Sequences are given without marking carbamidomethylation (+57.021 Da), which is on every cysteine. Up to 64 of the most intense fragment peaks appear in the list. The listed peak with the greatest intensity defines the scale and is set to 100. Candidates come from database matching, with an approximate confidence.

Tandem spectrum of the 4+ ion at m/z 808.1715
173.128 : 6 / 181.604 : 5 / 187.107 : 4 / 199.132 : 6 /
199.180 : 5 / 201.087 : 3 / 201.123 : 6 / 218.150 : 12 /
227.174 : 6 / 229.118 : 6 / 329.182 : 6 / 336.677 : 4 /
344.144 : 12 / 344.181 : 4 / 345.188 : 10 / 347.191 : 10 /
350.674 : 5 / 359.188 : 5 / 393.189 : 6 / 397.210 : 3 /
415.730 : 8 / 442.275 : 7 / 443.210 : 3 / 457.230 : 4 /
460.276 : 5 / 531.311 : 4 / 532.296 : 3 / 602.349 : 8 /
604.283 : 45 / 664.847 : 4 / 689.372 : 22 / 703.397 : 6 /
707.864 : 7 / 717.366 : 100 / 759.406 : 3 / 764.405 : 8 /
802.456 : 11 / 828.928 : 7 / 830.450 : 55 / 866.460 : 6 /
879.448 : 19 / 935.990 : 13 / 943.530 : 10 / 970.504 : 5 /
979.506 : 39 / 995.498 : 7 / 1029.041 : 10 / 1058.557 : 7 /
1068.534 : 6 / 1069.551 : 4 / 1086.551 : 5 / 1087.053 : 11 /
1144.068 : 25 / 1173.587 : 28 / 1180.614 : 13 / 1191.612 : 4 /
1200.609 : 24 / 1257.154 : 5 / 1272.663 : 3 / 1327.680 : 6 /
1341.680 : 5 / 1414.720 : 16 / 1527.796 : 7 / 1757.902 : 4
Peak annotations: 218.150 y2, 347.191 y3, 460.276 y4, 531.311 y5, 602.349 y6, 703.397 y7, 866.460 y8, 995.498 y9, 1180.614 y11, 1327.680 y12, 1414.720 y13, 707.864 y13 2+, 1527.796 y14, 764.405 y14 2+, 828.928 y15 2+, 1757.902 y16, 879.448 y16 2+, 935.990 y17 2+, 979.506 y18 2+, 1029.041 y19 2+, 1086.551 y20 2+, 1144.068 y21 2+, 1200.609 y22 2+, 1257.154 y23 2+, 604.283 b5, 717.366 b6, 359.188 b6 2+, 830.450 b7, 415.730 b7 2+, 943.530 b8, 1058.557 b9, 1173.587 b10, 1272.663 b11, 201.123 y2-NH3, 329.182 y3-H2O, 970.504 y18-H2O 2+, 1191.612 y22-H2O 2+, 350.674 b6-NH3 2+, 1341.680 b12-H2O, 689.372 a6, 802.456 a7, 187.107 int. VS, 199.180 int. II-CO, 201.087 int. EA, 227.174 int. II, 229.118 int. LD, 344.144 int. LDD, 344.181 int. LTE, 443.210 int. LDDV, 457.230 int. ILDD, 1087.053 y20 2+ M+1
Best match: ARDFNIILDDVSLTELSFGKEYTAAIEAK
Chance of being right: 99%
Elemental formula: C145H229N35O48
Theoretical neutral mass: 3228.6554 Da
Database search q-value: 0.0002
Protein match: Prohibitin (Phb2, A8DYI6)
Observed mass: 3228.657 Da
Stretches of unproven order: A1-N5, G19-K20, A28-K29

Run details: The sample was obtained from Drosophila melanogaster. Cleaved with trypsin. Fragmentation by HCD; spectra measured on Orbitrap Eclipse.